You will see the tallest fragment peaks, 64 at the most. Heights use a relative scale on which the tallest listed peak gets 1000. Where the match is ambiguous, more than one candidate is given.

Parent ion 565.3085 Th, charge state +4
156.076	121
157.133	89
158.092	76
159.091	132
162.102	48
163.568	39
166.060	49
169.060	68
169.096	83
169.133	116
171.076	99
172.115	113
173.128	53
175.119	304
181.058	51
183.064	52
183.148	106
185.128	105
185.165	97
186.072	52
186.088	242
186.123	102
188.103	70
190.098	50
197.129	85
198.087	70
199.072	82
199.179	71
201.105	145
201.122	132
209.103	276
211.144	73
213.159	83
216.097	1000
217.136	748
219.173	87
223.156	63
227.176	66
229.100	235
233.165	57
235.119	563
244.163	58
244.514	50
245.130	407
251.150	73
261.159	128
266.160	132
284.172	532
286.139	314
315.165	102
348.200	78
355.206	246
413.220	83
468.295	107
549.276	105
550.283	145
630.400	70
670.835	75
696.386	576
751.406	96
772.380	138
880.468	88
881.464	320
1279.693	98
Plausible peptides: {"TNVPHIFAIGDLVGQPMLAHK": "fairly high, 90%"}
Modifications: none
Calculated monoisotopic mass: 2257.2041 Da
Intensity explained: 40%
Protein: Dihydrolipoyl dehydrogenase (lpdA, A0A7G9TDQ3)
Location: 541-561
Fragment annotation: 188.10 a2, 198.09 b2-H2O, 199.07 b2-NH3, 216.10 b2, 266.16 y2-H2O, 284.17 y2, 286.14 int IGD, 315.17 b3, 348.20 int PHI, 355.21 y3, 413.22 int PMLA, 468.30 y4, 549.28 b5, 550.28 int PMLAH, 696.39 y6, 880.47 b8, 881.46 y8

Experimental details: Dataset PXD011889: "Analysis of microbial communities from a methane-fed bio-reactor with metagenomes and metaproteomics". Recorded for this sample: organism: bioreactor microbial community (Methylocystis, Pseudoxanthomonas, Meiothermus); treatment: methane with selenate as electron acceptor. The enzyme used for digestion was trypsin. The peptide ions were fragmented by HCD; the mass spectrometer was Q Exactive Plus.